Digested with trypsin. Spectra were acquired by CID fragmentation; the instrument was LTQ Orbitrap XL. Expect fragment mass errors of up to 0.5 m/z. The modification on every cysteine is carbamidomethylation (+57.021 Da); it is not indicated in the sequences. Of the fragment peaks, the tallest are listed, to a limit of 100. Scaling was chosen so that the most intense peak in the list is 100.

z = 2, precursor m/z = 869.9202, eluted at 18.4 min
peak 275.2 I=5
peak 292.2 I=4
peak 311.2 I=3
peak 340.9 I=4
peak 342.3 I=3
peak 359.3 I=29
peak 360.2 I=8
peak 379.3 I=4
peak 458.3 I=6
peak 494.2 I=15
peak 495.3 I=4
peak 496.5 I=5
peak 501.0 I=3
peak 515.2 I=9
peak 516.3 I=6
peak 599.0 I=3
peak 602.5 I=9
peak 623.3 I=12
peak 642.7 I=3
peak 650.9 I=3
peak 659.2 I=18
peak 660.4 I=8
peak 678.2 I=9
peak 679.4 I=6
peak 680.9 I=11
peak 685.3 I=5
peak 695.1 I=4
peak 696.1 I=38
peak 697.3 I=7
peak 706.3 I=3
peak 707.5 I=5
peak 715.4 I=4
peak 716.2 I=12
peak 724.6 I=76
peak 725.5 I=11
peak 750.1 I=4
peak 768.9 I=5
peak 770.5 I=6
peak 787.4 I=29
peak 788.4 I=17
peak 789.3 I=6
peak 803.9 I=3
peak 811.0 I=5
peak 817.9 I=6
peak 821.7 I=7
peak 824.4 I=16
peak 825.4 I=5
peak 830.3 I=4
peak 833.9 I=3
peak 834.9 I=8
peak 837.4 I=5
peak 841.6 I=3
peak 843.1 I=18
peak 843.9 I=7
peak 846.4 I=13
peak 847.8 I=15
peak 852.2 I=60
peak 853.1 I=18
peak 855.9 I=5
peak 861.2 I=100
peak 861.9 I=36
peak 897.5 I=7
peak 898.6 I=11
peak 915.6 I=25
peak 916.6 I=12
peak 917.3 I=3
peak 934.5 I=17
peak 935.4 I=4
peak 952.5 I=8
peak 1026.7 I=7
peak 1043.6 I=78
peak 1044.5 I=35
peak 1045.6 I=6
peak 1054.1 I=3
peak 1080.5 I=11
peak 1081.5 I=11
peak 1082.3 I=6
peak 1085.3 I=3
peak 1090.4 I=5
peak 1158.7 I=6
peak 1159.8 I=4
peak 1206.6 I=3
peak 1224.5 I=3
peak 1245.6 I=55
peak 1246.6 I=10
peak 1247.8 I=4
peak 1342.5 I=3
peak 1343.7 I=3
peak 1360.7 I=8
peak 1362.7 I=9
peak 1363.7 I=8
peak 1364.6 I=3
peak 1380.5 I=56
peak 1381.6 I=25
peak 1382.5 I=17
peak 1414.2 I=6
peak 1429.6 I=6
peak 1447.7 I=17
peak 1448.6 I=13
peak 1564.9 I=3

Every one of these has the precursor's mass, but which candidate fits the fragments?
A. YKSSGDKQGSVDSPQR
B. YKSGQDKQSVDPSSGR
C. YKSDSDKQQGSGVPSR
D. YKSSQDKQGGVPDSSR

Selected: C, YKSDSDKQQGSGVPSR. Per candidate, the matched b and y ions number 9 for A, 10 for B, 25 for C and 11 for D.

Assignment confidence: 99%
Explained peaks: b2-NH3+ 275.2, b2+ 292.2, y3+ 359.3, y3+ isotope 360.2, b3+ 379.3, b4+ 494.2, b4+ isotope 495.3, y5+ 515.2, y6+ 602.5, y12++ 623.3, y7+ 659.2, y7+ isotope 660.4, b6-H2O+ 678.2, b6-NH3+ 679.4, y13++ 680.9, b6+ 696.1, b6+ isotope 697.3, y14++ 724.6, y8+ 787.4, y8+ isotope 788.4, b7+ 824.4, b7+ isotope 825.4, precursor-H2O++ 861.2, y9-H2O+ 897.5, y9+ 915.6, y9+ isotope 916.6, b8-H2O+ 934.5, b8+ 952.5, y10+ 1043.6, y10+ isotope 1044.5, b9+ 1080.5, b11-H2O+ 1206.6, b11+ 1224.5, y12+ 1245.6, y12+ isotope 1246.6, y13-NH3+ 1343.7, y13+ 1360.7, b13-H2O+ 1362.7, b13+ 1380.5, b13+ isotope 1381.6, y14+ 1447.7, y14+ isotope 1448.6, b15+ 1564.9